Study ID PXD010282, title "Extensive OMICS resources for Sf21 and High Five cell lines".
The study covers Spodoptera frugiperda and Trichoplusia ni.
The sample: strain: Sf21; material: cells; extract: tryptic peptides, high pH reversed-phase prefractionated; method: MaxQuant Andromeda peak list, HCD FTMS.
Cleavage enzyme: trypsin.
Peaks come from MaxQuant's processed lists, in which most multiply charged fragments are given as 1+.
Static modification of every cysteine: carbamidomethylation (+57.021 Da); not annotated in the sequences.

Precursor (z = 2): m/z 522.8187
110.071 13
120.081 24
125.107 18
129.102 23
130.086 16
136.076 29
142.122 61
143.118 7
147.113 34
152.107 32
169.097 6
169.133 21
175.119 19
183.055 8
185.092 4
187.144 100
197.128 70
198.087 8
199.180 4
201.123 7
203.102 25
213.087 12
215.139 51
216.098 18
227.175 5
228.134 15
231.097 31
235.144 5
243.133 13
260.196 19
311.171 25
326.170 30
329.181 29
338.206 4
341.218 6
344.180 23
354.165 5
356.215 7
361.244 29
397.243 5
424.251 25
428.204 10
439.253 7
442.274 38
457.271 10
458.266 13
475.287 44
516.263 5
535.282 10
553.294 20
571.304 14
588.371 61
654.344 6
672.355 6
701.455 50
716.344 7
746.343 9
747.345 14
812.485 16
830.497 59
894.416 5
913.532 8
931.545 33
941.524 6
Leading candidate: LTEILNTIK
Match confidence: 0.99
Could also be: -
PTMs: none; Formula: C47H85N11O15; Precursor error: +0.2 ppm; Explained intensity: 65%; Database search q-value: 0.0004; Residues the ladder does not order: none
Peak identities:
110.071 13 unknown
120.081 24 unknown
125.107 18 unknown
129.102 23 y1-18
130.086 16 y1-17
136.076 29 unknown
142.122 61 unknown
143.118 7 unknown
147.113 34 y1
152.107 32 unknown
169.097 6 unknown
169.133 21 unknown
175.119 19 unknown
183.055 8 unknown
185.092 4 unknown
187.144 100 a2
197.128 70 b2-18
198.087 8 internal NT-18
199.180 4 internal IL-28
201.123 7 unknown
203.102 25 internal TE-28
213.087 12 internal TE-18
215.139 51 b2
216.098 18 internal NT
227.175 5 internal IL
228.134 15 internal LN
231.097 31 internal TE
235.144 5 unknown
243.133 13 internal EI
260.196 19 y2
311.171 25 internal LNT-18
326.170 30 b3-18
329.181 29 internal LNT
338.206 4 internal EIL-18
341.218 6 internal ILN
344.180 23 b3
354.165 5 unknown
356.215 7 internal EIL
361.244 29 y3
397.243 5 unknown
424.251 25 unknown
428.204 10 unknown
439.253 7 b4-18
442.274 38 unknown
457.271 10 unknown
458.266 13 unknown
475.287 44 y4
516.263 5 unknown
535.282 10 unknown
553.294 20 unknown
571.304 14 unknown
588.371 61 y5
654.344 6 unknown
672.355 6 unknown
701.455 50 y6
716.344 7 unknown
746.343 9 unknown
747.345 14 unknown
812.485 16 y7-18
830.497 59 y7
894.416 5 unknown
913.532 8 y8-18
931.545 33 y8
941.524 6 unknown